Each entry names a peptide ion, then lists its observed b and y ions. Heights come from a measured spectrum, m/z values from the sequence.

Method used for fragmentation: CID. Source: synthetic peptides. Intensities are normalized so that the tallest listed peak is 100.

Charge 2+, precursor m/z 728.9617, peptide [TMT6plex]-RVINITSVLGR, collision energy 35
1071.652=100 [y10];
1282.804=68 [b10];
641.906=67 [b10++];
556.853=64 [b8++];
507.319=44 [b7++];
613.395=40 [b9++];
972.584=37 [y9];
712.467=34 [b4];
1112.699=34 [b8];
386.271=32 [b1];
632.373=24 [y6];
1225.783=23 [b9];
859.500=19 [y8];
1013.630=19 [b7];
345.224=16 [y3];
598.424=15 [b3];
485.340=13 [b2];
531.325=12 [y5];
825.551=11 [b5];
745.457=10 [y7];
926.598=10 [b6];
444.293=9 [y4];
232.140=8 [y2];
463.803=8 [b6++];
413.279=6 [b5++];
486.795=5 [y9++];
430.253=2 [y8++];
536.330=2 [y10++];
373.232=1 [y7++]

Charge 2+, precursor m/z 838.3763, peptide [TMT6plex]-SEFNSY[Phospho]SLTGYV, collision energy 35
794.388=100 [b5];
1237.534=93 [b8];
707.356=86 [b4];
1338.582=50 [b9];
1395.603=50 [b10];
1037.418=43 [b6];
439.219=29 [y4];
593.313=29 [b3];
281.150=14 [y2];
317.202=14 [b1];
639.335=14 [y6];
882.365=14 [y7];
1083.439=14 [y9];
1124.450=14 [b7];
338.171=7 [y3];
446.245=7 [b2];
552.303=7 [y5];
969.396=7 [y8]

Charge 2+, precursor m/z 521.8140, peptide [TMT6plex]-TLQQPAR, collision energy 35
700.419=100 [b4];
868.509=45 [b6];
572.361=38 [b3];
712.410=31 [y6];
444.302=25 [b2];
175.119=22 [y1];
343.209=19 [y3];
331.218=17 [b1];
599.326=17 [y5];
471.267=10 [y4];
797.472=5 [b5];
246.156=1 [y2];
356.709=1 [y6++]

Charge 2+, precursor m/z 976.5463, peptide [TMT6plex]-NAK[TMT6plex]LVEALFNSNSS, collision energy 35
880.509=100 [b12++];
924.025=86 [b13++];
649.416=76 [b8++];
1297.824=54 [b8];
779.971=51 [b10++];
592.874=49 [b7++];
722.950=45 [b9++];
1113.703=44 [b6];
823.488=43 [b11++];
1184.740=39 [b7];
1444.893=35 [b9];
984.661=26 [b5];
772.508=25 [b3];
885.592=24 [b4];
839.389=23 [y8];
655.268=10 [y6];
804.943=6 [y13++];
1537.842=6 [y12];
1558.936=6 [b10];
1608.879=5 [y13];
768.352=4 [y7];
769.425=4 [y12++];
1067.500=4 [y10];
508.200=3 [y5];
1645.968=3 [b11];
344.213=2 [b1];
415.250=2 [b2];
1180.584=2 [y11];
1760.011=1 [b12]

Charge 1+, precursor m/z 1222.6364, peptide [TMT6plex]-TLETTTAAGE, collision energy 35
1018.562=100 [b8];
947.525=66 [b7];
876.488=39 [b6];
1075.583=31 [b9];
573.345=27 [b3];
775.440=25 [b5];
674.392=19 [b4];
444.302=6 [b2];
549.251=1 [y6]

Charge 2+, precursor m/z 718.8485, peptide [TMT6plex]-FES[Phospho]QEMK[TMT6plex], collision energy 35
376.276=100 [y1];
507.316=98 [y2];
764.417=93 [y4];
506.281=88 [b2];
530.733=51 [y6++];
930.381=51 [b5];
377.239=46 [b1];
931.416=45 [y5];
1061.421=44 [b6];
636.359=38 [y3];
673.280=24 [b3];
1060.458=19 [y6];
801.338=4 [b4];
382.712=3 [y4++];
466.212=3 [y5++]

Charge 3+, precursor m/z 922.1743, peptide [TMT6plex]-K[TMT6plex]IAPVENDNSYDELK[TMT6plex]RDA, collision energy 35
720.370=100 [y10++];
1325.690=44 [y9];
480.787=31 [y6++];
587.428=27 [b1];
771.549=27 [b3];
663.349=23 [y9++];
834.905=23 [y12++];
899.426=23 [y13++];
700.512=20 [b2];
868.602=20 [b4];
997.487=19 [y15++];
1033.005=16 [y16++];
1096.713=16 [b6];
1804.948=14 [b12];
960.568=12 [y6];
967.670=12 [b5];
1089.547=11 [y17++];
386.278=8 [b3++];
416.266=8 [y5++];
777.883=8 [y11++];
831.525=8 [y5];
845.464=8 [b11++];
1439.826=8 [b9];
548.860=6 [b6++];
763.933=6 [b10++];
902.978=6 [b12++];
1024.041=6 [b14++];
1075.594=6 [y7];
1202.670=6 [b15++];
1210.756=6 [b7];
484.339=5 [b5++];
605.882=5 [b7++];
619.833=5 [y8++];
718.441=5 [y4];
350.760=3 [b2++];
434.805=3 [b4++];
1238.658=3 [y8];
294.218=2 [b1++];
538.301=2 [y7++];
1668.803=2 [y12];
1933.991=2 [b13];
1993.966=2 [y15]

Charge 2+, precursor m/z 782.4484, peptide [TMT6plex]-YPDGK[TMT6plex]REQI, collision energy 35
959.584=100 [y6];
605.313=95 [b3];
480.295=63 [y6++];
1171.663=39 [y8];
716.901=35 [b8++];
393.234=28 [b1];
652.872=22 [b7++];
586.335=21 [y8++];
588.351=7 [b6++];
662.335=3 [b4];
545.304=2 [y4];
1019.593=2 [b5];
1074.610=2 [y7];
490.286=1 [b2];
902.562=1 [y5]

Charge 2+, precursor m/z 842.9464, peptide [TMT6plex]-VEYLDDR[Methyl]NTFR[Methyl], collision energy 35
964.482=100 [b6];
721.410=69 [y5];
849.456=50 [b5];
614.309=29 [y9++];
458.281=23 [b2];
551.294=20 [y4];
734.429=18 [b4];
621.345=17 [b3];
1496.758=12 [b10];
329.239=9 [b1];
836.437=9 [y6];
748.883=8 [b10++];
361.209=6 [y5++];
418.722=6 [y6++];
678.831=5 [y10++];
1227.612=5 [y9];
437.251=3 [y3];
675.349=3 [b9++];
336.203=2 [y2];
951.464=2 [y7];
1134.599=2 [b7];
1248.642=2 [b8];
1349.690=2 [b9];
1064.548=1 [y8];
1356.654=1 [y10]

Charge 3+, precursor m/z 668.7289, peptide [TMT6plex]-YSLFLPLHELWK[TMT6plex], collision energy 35
562.355=100 [y2];
853.502=78 [b5];
600.853=66 [b8++];
721.916=64 [b10++];
804.482=57 [y4];
675.439=52 [y3];
1063.639=51 [b7];
376.276=47 [y1];
576.342=40 [y7++];
471.274=33 [y5++];
740.418=22 [b4];
814.956=19 [b11++];
941.541=13 [y5];
593.350=8 [b3];
806.477=7 [y11++];
632.884=6 [y8++];
1151.677=4 [y7];
950.555=3 [b6];
1054.625=3 [y6];
393.234=2 [b1];
480.266=2 [b2];
527.816=2 [y6++];
706.419=1 [y9++]